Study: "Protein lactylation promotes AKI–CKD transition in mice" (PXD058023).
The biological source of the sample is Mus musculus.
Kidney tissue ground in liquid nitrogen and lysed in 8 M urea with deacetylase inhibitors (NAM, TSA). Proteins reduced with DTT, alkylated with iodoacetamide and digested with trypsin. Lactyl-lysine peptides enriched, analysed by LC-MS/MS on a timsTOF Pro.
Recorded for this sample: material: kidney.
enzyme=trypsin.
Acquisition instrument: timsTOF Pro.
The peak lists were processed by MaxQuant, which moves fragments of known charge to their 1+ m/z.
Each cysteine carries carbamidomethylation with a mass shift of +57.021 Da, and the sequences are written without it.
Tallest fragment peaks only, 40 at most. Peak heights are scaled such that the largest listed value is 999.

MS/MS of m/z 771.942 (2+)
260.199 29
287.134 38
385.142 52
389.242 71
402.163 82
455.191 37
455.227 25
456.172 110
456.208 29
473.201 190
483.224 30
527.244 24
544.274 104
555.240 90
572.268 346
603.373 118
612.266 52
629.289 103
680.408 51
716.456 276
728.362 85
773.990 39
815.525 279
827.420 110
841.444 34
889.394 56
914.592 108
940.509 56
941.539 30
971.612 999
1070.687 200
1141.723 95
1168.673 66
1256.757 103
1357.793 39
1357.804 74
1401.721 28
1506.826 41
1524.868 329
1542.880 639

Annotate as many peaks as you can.
260.199 y2 | 287.134 b3 | 385.142 b4-NH3 | 389.242 y3 | 402.163 b4 | 455.191 b5-H2O | 456.172 b5-NH3 | 473.201 b5 | 544.274 a6 | 555.240 b6-NH3 | 572.268 b6 | 603.373 y4 | 612.266 b7-NH3 | 629.289 b7 | 716.456 y5 | 728.362 b8 | 815.525 y6 | 827.420 b9 | 914.592 y7 | 940.509 b10 | 971.612 y8 | 1070.687 y9 | 1141.723 y10 | 1256.757 y11 | 1357.793 y12 | 1542.880 precursor

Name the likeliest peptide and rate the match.
NATDAVGVVLK[hydroxyisobutyryl]ELK [0.90]

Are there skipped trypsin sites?
No.

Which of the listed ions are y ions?
y2, y3, y4, y5, y6, y7, y8, y9, y10, y11 and y12.

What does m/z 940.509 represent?
m/z 940.509 is identified as b10, representing the first 10 residues (NATDAVGVVL), charge 1+.

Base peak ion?
Identity of m/z 971.612: y8 - the last 8 residues (GVVLKELK), charge 1+.